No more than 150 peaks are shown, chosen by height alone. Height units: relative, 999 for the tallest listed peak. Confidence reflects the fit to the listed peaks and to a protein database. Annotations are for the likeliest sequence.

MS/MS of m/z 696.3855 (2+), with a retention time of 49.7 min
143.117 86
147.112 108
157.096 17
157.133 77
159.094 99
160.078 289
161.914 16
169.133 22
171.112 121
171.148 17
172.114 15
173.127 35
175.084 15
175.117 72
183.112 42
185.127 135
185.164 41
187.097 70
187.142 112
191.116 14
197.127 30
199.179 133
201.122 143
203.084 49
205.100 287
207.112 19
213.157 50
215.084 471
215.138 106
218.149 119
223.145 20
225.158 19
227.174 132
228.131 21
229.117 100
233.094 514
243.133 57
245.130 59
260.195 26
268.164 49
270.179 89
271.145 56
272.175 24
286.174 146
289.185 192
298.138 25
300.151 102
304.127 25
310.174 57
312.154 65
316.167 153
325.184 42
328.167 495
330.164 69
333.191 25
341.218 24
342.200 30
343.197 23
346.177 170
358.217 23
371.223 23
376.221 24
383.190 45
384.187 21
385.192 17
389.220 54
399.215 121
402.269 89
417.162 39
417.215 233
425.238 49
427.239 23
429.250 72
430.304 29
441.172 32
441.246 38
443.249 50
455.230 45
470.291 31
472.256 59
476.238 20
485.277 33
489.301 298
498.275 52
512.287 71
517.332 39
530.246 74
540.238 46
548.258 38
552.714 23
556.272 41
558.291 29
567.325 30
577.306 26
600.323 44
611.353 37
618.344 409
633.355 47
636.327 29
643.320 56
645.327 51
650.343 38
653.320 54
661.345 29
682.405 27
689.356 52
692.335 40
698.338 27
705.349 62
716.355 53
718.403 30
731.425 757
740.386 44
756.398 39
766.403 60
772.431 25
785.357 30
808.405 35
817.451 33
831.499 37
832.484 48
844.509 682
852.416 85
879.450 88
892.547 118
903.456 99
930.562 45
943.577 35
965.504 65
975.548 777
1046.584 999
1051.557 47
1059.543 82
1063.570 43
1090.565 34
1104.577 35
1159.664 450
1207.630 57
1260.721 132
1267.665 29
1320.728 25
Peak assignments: 147.112 is y1 +K, 218.149 is y2 +A, 289.185 is y3 +A, 402.269 is y4 +I, 489.301 is y5 +S, 618.344 is y6 +E, 731.425 is y7 +L, 844.509 is y8 +L, 975.548 is y9 +M, 1046.584 is y10 +A, 1159.664 is y11 +I, 1260.721 is y12 +T, 233.094 is b2 +MT, 346.177 is b3 +I, 417.215 is b4 +A, 548.258 is b5 +M, 903.456 is b8 +LLE, 201.122 is y2-NH3, 215.084 is b2-H2O, 328.167 is b3-H2O, 530.246 is b5-H2O, 205.100 is a2, 389.220 is a4, 157.133 is IA-CO internal, 185.127 is IA internal, 187.142 is TI-CO internal, 197.127 is TI-H2O internal, 199.179 is LL-CO internal, 203.084 is AM internal, 215.138 is TI internal, 227.174 is LL internal, 243.133 is LE internal, 245.130 is ML internal, 268.164 is TIA-H2O internal, 286.174 is TIA internal, 312.154 is LES-H2O internal, 316.167 is IAM internal, 330.164 is LES internal, 343.197 is SIAA internal, 429.250 is IAML internal, 443.249 is LLES internal
Best candidate: MTIAMLLESIAAK
Estimated confidence: very high, 99%
Alternative assignments: none close
Chemical formula: C61H110N14O18S2
Precursor error: +0.0 ppm
Measured neutral mass: 1390.756 Da
Order not fixed by the main ion series: none

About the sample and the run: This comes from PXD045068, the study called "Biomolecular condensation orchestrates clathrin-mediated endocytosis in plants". organism=Arabidopsis thaliana. Sample details: strain: PSB-D; material: cell suspension culture. Protein cleavage by trypsin. Spectra were acquired on Q Exactive.